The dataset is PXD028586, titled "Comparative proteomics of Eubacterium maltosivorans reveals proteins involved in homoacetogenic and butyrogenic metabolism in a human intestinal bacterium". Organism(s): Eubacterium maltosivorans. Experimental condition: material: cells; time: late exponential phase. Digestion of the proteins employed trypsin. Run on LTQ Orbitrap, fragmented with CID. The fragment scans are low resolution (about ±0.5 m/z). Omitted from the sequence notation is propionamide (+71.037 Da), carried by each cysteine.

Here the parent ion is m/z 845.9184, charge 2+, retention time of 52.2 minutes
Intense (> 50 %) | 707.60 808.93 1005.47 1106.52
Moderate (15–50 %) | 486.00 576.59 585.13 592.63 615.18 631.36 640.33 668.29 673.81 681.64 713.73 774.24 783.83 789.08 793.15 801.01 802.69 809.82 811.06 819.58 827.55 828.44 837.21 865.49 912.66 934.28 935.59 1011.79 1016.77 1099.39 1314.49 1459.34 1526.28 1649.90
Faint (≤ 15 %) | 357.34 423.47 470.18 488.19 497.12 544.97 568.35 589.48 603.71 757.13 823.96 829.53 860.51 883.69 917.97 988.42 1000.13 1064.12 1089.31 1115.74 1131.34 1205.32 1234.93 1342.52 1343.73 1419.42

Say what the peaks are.
934.28 [y8+]; 1005.47 [y9+]; 1106.52 [y10+]; 1205.32 [y11+]; 486.00 [b5+]; 585.13 [b6+]; 757.13 [b8+]; 1099.39 [b11+]; 1342.52 [b13+]; 1089.31 [y10-NH3+]; 668.29 [b7-H2O+]; 837.21 [prec-H2O++]

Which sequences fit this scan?
VVEGTVTADQVNEAMK
Certainty: 0.99

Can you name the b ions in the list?
b5, b6, b8, b11 and b13.

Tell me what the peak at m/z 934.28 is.
m/z 934.28 = y8+; the last 8 residues (DQVNEAMK), charge 1+.